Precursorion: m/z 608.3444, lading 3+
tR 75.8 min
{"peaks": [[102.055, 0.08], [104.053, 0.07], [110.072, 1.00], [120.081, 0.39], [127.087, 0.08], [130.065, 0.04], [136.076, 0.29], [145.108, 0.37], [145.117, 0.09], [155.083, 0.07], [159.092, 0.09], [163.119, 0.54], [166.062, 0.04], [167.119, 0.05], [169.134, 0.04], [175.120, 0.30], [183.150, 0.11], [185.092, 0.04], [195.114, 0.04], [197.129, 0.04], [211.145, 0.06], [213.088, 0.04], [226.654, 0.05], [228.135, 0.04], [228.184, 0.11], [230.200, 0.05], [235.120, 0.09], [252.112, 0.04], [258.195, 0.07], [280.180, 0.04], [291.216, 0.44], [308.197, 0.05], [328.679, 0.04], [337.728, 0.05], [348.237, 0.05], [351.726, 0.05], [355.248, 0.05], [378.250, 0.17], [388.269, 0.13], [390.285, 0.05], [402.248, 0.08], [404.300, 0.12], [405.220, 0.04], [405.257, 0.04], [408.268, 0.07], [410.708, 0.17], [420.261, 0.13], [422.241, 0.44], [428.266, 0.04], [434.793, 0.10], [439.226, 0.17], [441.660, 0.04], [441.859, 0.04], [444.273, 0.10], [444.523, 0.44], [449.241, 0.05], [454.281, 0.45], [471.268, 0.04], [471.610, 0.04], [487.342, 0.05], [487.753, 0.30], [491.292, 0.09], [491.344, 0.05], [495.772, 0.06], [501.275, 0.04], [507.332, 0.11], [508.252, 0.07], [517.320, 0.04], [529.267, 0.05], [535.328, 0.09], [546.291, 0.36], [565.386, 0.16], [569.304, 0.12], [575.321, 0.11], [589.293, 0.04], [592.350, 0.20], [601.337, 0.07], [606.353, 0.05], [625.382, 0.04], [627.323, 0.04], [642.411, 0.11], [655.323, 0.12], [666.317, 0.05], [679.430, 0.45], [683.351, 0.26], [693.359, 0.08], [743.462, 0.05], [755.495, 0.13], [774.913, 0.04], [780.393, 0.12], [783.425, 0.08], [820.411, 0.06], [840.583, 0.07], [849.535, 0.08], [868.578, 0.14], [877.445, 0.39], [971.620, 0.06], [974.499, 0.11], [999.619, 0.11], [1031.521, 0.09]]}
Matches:
#1 (itraq4)-IPPLNLGPPSFPHHR, probability 99%
Modified residues: an iTRAQ 4-plex tag on the N-terminus
Molecular formula: C83[13C]3H131N24[15N]O19
Mass error: -0.6 ppm
Protein's organism: Homo sapiens
Stretches of unproven order: P3-L4
Peak annotations: 110.07 (immonium H), 679.43 (b(5)), 422.24 (internal-PPLN), 877.45 (y(7)), 120.08 (immonium F), 145.11 (whole tag), 546.29 (y(4)), 487.75 (y(8)(2+)), 175.12 (y(1)), 592.35 (internal-PPLNLG), 439.23 (y(7)(2+)), 565.39 (b(4)), 780.39 (y(6)), 974.50 (y(8)), 535.33 (internal-PPLNL), 1031.52 (y(9)), 849.54 (b(7)), 693.36 (y(5)), 783.43 (y(14)(2+)), 258.20 (b(1)), 355.25 (b(2)), 230.20 (a(1)), 308.20 (internal-PPL), 449.24 (y(3)), 529.27 (y(4)-NH3), 774.91 (y(14)-NH3(2+))

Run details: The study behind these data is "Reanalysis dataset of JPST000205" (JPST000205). The sample derives from Homo sapiens. Quantitative proteomics comparing a metastatic clone of the colorectal cancer cell line HCT116 with its non-metastatic parent clone. Samples were iTRAQ 4-plex labelled (metastatic: 116/117. Sample conditions: strain: HCT116; material: cells; health: colorectal cancer; itraq mix: metastatic clone (116, 117) vs non-metastatic parent clone (114, 115). The enzyme used for digestion was trypsin. The instrument was LTQ Orbitrap Velos.